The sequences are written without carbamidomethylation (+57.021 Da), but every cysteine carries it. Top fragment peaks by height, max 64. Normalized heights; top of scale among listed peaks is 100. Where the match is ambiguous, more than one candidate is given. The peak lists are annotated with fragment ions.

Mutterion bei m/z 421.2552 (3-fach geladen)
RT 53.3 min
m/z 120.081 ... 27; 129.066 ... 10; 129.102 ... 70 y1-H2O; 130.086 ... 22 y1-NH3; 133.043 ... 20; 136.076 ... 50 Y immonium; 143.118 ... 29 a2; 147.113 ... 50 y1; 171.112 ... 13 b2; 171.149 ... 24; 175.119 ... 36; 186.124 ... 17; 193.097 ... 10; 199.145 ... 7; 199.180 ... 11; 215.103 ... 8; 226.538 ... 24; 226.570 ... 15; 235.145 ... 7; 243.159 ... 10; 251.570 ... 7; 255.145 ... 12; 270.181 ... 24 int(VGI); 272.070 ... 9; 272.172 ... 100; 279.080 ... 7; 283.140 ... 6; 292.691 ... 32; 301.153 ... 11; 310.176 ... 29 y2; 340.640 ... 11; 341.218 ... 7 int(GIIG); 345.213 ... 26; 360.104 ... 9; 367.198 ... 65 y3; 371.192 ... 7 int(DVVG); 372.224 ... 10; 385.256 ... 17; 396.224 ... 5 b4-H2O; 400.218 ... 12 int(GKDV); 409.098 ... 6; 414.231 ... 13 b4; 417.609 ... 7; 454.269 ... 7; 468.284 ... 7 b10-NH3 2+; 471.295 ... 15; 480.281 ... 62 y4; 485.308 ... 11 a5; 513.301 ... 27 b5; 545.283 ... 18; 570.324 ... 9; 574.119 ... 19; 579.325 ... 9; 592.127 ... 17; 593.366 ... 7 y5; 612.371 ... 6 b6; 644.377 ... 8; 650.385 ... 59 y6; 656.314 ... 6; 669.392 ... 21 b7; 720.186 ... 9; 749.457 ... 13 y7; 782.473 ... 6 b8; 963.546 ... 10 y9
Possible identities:
#1 IGKDVVGIIGYK	99%
Modifications: none; Molecular formula: C59H100N14O16; Share of listed intensity explained: 51%; Bonds covered: 10 of 11; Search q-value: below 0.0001; From protein: Peptidase family protein (Ferpe_1344, H9UD28); Residues: 99-110; Organism: Fervidobacterium pennivorans; Neutral mass: 1260.744 Da

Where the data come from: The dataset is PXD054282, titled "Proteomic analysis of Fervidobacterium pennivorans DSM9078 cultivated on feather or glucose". The biological source of the sample is Fervidobacterium pennivorans DSM 9078. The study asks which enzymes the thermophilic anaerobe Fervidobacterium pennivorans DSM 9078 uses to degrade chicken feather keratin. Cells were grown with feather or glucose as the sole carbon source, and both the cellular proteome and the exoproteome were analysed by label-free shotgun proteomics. Experimental condition: strain: DSM 9078; genome: CP003260. Protein digestion was performed with trypsin. Measured on Orbitrap Exploris 480.